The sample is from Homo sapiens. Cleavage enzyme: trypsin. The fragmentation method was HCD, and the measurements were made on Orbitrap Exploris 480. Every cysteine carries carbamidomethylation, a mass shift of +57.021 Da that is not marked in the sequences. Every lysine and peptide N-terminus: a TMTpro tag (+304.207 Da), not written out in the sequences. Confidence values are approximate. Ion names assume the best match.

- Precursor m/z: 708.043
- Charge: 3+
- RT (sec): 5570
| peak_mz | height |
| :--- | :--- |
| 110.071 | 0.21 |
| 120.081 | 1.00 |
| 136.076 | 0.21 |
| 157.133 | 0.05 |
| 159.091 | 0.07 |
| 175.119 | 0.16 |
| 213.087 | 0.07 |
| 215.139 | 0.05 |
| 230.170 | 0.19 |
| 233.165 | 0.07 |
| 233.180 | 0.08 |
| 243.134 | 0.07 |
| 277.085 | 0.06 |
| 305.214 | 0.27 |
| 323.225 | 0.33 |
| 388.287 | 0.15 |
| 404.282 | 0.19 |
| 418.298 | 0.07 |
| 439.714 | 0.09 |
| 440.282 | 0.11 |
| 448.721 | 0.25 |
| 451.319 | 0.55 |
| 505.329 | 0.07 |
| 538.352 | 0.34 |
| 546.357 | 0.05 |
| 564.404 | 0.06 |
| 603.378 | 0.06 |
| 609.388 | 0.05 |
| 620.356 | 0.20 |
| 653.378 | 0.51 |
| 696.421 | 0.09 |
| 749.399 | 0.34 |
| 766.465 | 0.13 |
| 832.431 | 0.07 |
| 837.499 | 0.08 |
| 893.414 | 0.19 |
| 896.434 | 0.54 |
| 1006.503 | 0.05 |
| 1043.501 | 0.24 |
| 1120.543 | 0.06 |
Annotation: {"451.319": "y(1) +K", "538.352": "y(2) +S", "653.378": "y(3) +N(+0.98)", "766.465": "y(4) +L", "837.499": "y(5) +A", "404.282": "b(1) +V", "505.329": "b(2) +T", "620.356": "b(3) +D", "749.399": "b(4) +E", "896.434": "b(5) +M(+15.99)", "1043.501": "b(6) +F", "832.431": "b(5)-CH4SO", "215.139": "int LE-CO", "243.134": "int LE", "277.085": "int EM(+15.99)", "120.081": "immonium F", "305.214": "whole tag"}
Leading candidate: VTDEM(+15.99)FLEALN(+0.98)SK
ID confidence: firm, 99%
Competing matches: none in contention
Chemical formula: C81[13C]14H154N16[15N]4O31S
Monoisotopic mass: 2121.1161 Da
Intensity explained: 63%
Bonds covered: 11 of 12
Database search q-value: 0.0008
Residues whose order the peaks leave open: L7-E8